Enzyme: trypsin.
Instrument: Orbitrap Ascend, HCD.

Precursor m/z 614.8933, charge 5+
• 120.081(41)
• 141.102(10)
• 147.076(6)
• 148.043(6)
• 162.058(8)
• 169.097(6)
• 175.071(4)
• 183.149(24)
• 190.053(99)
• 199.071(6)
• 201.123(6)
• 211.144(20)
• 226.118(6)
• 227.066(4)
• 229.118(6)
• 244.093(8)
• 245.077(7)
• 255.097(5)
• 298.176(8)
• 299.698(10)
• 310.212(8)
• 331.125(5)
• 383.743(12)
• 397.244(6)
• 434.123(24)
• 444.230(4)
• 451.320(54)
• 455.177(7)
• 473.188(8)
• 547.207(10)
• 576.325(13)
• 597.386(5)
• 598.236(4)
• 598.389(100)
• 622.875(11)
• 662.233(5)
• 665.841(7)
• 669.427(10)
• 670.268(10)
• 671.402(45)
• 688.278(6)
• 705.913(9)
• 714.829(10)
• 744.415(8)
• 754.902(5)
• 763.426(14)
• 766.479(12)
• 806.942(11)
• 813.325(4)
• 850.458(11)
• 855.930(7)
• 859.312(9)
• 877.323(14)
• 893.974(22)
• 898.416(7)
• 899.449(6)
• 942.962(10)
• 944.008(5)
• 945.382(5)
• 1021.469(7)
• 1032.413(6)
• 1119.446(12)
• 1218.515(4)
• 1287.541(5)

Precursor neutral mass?
With 1.00728 as the proton mass, (m/z − 1.00728) × 5 = 3069.430 Da.

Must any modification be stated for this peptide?
Yes, list acetylation on the N-terminus, oxidation on M1, phosphorylation on S15 and a TMTpro tag on K24.

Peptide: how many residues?
It contains 24 residues.

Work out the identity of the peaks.
y1 451.320, y2 598.389, y2++ 299.698, y3 669.427, y4 766.479, y4++ 383.743, y8++ 622.875, y9++ 671.402, y10++ 754.902, y12++ 855.930, y13++ 899.449, y14++ 942.962, b1 190.053, b3 434.123, b4 547.207, b5 662.233, b7 877.323, y10-H3PO4++ 705.913, y11-H3PO4++ 763.426, y12-H3PO4++ 806.942, y13-H3PO4++ 850.458, y14-H3PO4++ 893.974, b2-CH4SO 255.097, b5-CH4SO 598.236, b7-CH4SO 813.325, b7-H2O 859.312, a1 162.058, int. PA-CO 141.102, int. SS-CO 147.076, int. PA 169.097, int. SS 175.071, int. PL-CO 183.149, int. DL-CO 201.123, int. PL 211.144, int. PQ 226.118, int. ED-H2O 227.066, int. DL 229.118, int. DQ 244.093, int. ED 245.077, int. SPL 298.176, int. PLV 310.212, int. DQS 331.125, int. SPLV 397.244, int. EDLD 473.188, int. PPRPQ 576.325, immonium F 120.081

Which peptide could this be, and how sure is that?
[+42.0106]-M[+15.9949]EDLDQSPLVSSSDS[+79.9663]PPRPQPAFK[+304.2071] [very high, 99%]

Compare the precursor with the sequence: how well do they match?
m/z (calc) = 614.8938; error = -0.8 ppm.

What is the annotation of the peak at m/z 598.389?
That peak, m/z 598.389, is y2: the last 2 residues (FK), charge 1+.

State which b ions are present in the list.
b1, b3, b4, b5 and b7.